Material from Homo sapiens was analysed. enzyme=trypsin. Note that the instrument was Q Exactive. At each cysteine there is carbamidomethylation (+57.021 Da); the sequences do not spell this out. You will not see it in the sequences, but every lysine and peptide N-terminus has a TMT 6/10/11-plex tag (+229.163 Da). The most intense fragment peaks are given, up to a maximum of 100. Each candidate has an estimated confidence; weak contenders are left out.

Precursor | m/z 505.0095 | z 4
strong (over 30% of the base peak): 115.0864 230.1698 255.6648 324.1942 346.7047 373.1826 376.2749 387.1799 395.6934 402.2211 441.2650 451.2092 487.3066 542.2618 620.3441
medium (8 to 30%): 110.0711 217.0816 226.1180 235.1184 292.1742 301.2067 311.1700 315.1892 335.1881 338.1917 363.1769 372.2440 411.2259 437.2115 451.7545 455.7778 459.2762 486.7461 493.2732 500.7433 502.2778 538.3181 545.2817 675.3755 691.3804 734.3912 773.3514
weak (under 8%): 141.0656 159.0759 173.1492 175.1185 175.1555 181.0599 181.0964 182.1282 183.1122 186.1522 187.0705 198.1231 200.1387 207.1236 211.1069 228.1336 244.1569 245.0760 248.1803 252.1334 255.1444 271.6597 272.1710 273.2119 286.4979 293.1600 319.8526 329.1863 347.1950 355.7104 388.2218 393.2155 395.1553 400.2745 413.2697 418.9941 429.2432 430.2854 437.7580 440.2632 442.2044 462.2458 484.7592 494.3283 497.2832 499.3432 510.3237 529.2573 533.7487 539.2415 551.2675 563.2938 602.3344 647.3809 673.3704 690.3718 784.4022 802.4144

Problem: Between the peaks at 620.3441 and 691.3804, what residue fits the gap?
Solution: It works out to 71.0363, which fits alanine (A) (residue mass 71.0371).

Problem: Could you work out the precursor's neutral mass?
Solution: Taking the proton mass 1.00728 off the m/z and then multiplying by 4 gives 2016.009 Da.

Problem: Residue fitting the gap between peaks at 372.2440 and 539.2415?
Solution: The gap equals 166.9975 and corresponds to serine (S) with phosphorylation, which has a residue mass of 166.9984.

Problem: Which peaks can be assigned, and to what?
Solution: b3-H3PO4 at 441.2650, y1 at 376.2749, b6++ at 451.2092, y2-H2O at 487.3066, cleaved tag at 230.1698, b6-H3PO4++ at 402.2211, b8-H2O++ at 542.2618, b5++ at 387.1799, y3 at 620.3441, b7++ at 500.7433, y4 at 691.3804, imm. H at 110.0711, b5-H3PO4++ at 338.1917, int PQ at 226.1180, int PH at 235.1184, b5-H3PO4 at 675.3755, b4-H3PO4 at 538.3181, b7-H3PO4++ at 451.7545, b1 at 301.2067, b5 at 773.3514, b2 at 372.2440, b8-H3PO4++ at 502.2778, int PHQ at 363.1769, int DE-CO at 217.0816, int PH-CO at 207.1236, b8++ at 551.2675, int PHQV at 462.2458, a1 at 273.2119, y5-NH3 at 802.4144, y2-H2O++ at 244.1569, y3-H2O at 602.3344, int DE at 245.0760, int QV-CO at 200.1387, b3 at 539.2415, int AD at 187.0705, b6-H2O++ at 442.2044, int QV at 228.1336, int AD-CO at 159.0759, int PHQVT at 563.2938, int PQ-CO at 198.1231, y4-H2O at 673.3704

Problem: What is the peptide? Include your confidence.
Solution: AAS[+79.9663]PHQVTPQADEK
Confidence in the match: high, 99%
Close rivals: none

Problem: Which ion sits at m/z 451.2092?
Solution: The peak at m/z 451.2092 belongs to b6++, i.e. the first 6 residues (AASPHQ), charge 2+.

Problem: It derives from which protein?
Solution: Histone-lysine N-methyltransferase, H3 lysine-36 specific (NSD1, Q96L73), residues 2469 to 2482.

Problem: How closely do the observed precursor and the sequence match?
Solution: The calculated m/z is 505.0094, so the error is +0.3 ppm.